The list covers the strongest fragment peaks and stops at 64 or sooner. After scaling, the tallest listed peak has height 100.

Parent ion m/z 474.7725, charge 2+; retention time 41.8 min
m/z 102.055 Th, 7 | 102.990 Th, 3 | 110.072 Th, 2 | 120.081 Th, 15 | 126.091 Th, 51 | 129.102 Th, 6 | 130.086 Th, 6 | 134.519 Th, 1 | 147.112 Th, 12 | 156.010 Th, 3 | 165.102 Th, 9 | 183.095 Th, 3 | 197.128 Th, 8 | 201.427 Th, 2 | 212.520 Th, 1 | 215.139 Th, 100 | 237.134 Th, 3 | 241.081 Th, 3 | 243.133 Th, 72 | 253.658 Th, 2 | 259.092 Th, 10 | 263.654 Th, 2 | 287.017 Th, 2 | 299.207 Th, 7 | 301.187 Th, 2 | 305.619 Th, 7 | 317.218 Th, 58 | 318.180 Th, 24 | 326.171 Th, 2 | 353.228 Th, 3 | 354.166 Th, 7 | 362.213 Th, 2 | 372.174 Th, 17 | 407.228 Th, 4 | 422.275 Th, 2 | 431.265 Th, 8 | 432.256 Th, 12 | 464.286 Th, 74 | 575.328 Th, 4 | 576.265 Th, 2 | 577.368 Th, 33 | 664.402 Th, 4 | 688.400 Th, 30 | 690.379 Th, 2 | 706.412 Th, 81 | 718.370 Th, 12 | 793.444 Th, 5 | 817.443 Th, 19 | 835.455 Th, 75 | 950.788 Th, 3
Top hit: IEEIFK(+42.01)K
Match confidence: 99%
Close rivals: none in contention
Elemental formula: C45H73N9O13 | Calculated monoisotopic mass: 947.5328 Da | Mass error: -2.5 ppm | Share of listed intensity explained: 87% | Backbone bonds with an ion: 6 of 6 | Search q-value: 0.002 | Species: Mus musculus | Neutral mass: 947.530 Da | Order not shown by the fragments: none
Labelled peaks:
ion	m/z
Imm-E	102.055
Imm-F	120.081
Imm-K(ac)-NH3	126.091
y1-H2O	129.102
y1-NH3	130.086
y1	147.112
a2	215.139
int. EE-H2O	241.081
b2	243.133
int. EE	259.092
y2-H2O	299.207
y2	317.218
int. FK(+42.01)	318.180
b3-H2O	354.166
b3	372.174
int. IFK(+42.01)	431.265
y3	464.286
y4	577.368
y5-H2O	688.400
y5	706.412
y6-H2O	817.443
y6	835.455

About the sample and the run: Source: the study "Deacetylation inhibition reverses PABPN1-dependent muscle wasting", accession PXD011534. Species: Mus musculus. Experimental condition: genotype: PABPN1 knockdown (shRNA); extract: acetyl-lysine peptide enrichment. The sample was digested using trypsin. These spectra were measured on Q Exactive.